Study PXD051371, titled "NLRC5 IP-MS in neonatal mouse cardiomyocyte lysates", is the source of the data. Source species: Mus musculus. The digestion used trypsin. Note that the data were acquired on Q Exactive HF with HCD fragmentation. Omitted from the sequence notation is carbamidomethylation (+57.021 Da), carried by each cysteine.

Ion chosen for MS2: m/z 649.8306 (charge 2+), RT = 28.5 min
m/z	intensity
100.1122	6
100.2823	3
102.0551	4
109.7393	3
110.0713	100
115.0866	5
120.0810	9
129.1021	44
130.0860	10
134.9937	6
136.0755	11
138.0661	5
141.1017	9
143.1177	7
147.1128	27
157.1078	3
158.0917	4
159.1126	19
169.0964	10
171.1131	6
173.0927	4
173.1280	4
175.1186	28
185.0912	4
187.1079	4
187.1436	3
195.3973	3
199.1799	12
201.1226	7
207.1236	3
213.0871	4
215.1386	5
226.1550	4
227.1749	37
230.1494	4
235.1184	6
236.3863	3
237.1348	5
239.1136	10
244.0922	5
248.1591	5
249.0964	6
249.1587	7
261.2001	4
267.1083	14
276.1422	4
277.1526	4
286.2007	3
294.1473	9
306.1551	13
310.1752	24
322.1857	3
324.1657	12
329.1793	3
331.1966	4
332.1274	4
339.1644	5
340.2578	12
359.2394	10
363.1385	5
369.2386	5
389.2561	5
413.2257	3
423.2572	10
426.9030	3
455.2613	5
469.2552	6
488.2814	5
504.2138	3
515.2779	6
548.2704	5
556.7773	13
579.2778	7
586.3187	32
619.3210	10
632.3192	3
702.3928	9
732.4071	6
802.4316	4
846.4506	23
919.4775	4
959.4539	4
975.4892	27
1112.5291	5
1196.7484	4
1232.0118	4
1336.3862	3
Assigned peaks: y1+ = 175.1186; y3+ = 359.2394; y4+ = 488.2814; y5+ = 619.3210; y6+ = 732.4071; y7+ = 846.4506; y8+ = 975.4892; y9++ = 556.7773; b2+ = 187.1079; b3+ = 324.1657; y1-H2O+ = 157.1078; y1-NH3+ = 158.0917; y9-NH3++ = 548.2704; b2-H2O+ = 169.0964; b3-H2O+ = 306.1551; a2+ = 159.1126; internal MEA = 332.1274; immonium E = 102.0551; immonium H = 110.0713
Assignment: SVHENLMEAIR [99%]
Modified residues: none
Elemental formula: C54H91N17O18S
Calculated monoisotopic mass: 1297.6449 Da
Cleavages seen: 8 of 10
Protein: Leiomodin-2 (Lmod2, Q3UHZ5)
Residues: 523-533
Protein's organism: Mus musculus
Observed mass: 1297.647 Da
Order not fixed by the main ion series: S1-V2, A9-I10